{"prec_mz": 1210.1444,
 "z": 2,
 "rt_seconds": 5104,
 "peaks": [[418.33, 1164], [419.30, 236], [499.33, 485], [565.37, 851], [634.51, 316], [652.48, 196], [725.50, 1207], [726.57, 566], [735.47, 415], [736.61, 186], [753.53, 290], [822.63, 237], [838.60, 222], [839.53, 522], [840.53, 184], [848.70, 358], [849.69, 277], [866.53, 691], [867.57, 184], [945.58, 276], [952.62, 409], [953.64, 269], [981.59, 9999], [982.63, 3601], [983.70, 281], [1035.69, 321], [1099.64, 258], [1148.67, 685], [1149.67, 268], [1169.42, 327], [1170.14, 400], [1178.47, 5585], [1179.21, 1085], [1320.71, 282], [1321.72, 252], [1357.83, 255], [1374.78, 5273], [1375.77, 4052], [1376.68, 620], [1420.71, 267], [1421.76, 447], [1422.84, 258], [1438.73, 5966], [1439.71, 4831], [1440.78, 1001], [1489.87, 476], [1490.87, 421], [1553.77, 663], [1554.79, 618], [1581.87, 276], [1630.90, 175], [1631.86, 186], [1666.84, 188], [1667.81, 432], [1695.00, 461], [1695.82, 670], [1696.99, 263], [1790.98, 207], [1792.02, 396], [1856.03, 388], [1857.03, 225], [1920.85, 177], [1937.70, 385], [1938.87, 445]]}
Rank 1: [iTRAQ8plex]-LFSTLDPELM[Oxidation]LNPENLPR (99%)
Elemental formula: C101[13C]7H175N26[15N]O33S; Error: -1.2 ppm; Explained intensity: 57%; Precursor neutral mass: 2418.274 Da
Interpreted peaks:
b1: 418.33
b1 13C: 419.30
y4: 499.33
b2: 565.37
b3-H2O: 634.51
b3: 652.48
y6 or a4: 725.50
b4-H2O: 735.47
b4-H2O 13C: 736.61
b4: 753.53
a5: 838.60
y7: 839.53
y7 13C: 840.53
b5: 866.53
b5 13C: 867.57
y8: 952.62
b6: 981.59
b6 13C: 982.63
y9: 1099.64
b9: 1320.71
b9 13C: 1321.72
y12-H2O: 1420.71
y12-NH3: 1421.76
y12-NH3 13C: 1422.84
y12: 1438.73
y12 13C: 1439.71
y13: 1553.77
y13 13C: 1554.79
b12: 1695.00
b13: 1792.02

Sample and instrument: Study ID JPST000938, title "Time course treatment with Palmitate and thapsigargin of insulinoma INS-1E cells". The sample is from Rattus rattus. Recorded for this sample: material: INS-1E insulinoma cells; strain: INS-1E. The proteins had been digested by trypsin. Spectra were acquired by CID fragmentation; the instrument was LTQ Orbitrap Velos. Fragments were measured at unit resolution, so match them within 0.5 m/z.